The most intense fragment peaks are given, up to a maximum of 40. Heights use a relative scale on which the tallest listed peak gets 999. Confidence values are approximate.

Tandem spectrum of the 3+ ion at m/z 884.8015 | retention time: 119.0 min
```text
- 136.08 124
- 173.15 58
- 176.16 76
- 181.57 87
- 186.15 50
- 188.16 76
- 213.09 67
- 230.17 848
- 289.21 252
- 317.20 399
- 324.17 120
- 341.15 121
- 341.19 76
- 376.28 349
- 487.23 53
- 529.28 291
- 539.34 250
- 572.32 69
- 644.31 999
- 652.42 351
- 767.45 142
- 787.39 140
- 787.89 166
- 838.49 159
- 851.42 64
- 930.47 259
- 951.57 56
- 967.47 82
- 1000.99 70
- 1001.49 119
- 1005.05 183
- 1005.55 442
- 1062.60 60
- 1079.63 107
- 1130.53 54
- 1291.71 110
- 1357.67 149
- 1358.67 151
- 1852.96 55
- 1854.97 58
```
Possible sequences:
1. (+229.16)-SPDDPSRYITPDQLADLYK(+229.16) - 99%
Modifications: a TMT 6/10/11-plex tag on the N-terminus and a TMT 6/10/11-plex tag on K19
Precursor error: -0.8 ppm
Intensity explained: 77%
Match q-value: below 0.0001
From protein: Alpha-enolase (Eno1, P17182)
Taxon: Mus musculus
Identified fragments: y(1) (376.28); y(2) (539.34); y(3) (652.42); y(4) (767.45); y(5) (838.49); y(6) (951.57); y(7) (1079.63); y(9) (1291.71); y(15) 2+ (1005.05); b(1) (317.20); b(3) (529.28); b(4) (644.31); b(12) 2+ (787.39); b(13) 2+ (851.42); b(16) 2+ (1000.99); y(7)-NH3 (1062.60); b(7)-NH3 (967.47); b(8)-NH3 (1130.53); a(1) (289.21); internal PD (213.09); internal PDQ (341.15); internal PSR (341.19); immonium Y (136.08); tag ion (230.17); b(12) 2+ iso1 (787.89); b(16) 2+ iso1 (1001.49)

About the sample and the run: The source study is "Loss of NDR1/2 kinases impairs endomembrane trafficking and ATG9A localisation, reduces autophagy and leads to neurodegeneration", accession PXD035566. The analysed material came from Mus musculus. Sample conditions: strain: C57BL/6J background; material: hippocampus; time: postnatal day 20; extract: total proteome (phospho-enrichment flow-through), high-pH reversed-phase fraction; tmt mix: 5 control and 5 Ndr1/2 double knockout hippocampi; fraction: high-pH fraction 4. Proteolysis: trypsin. Instrument = Orbitrap Eclipse; fragmentation = HCD.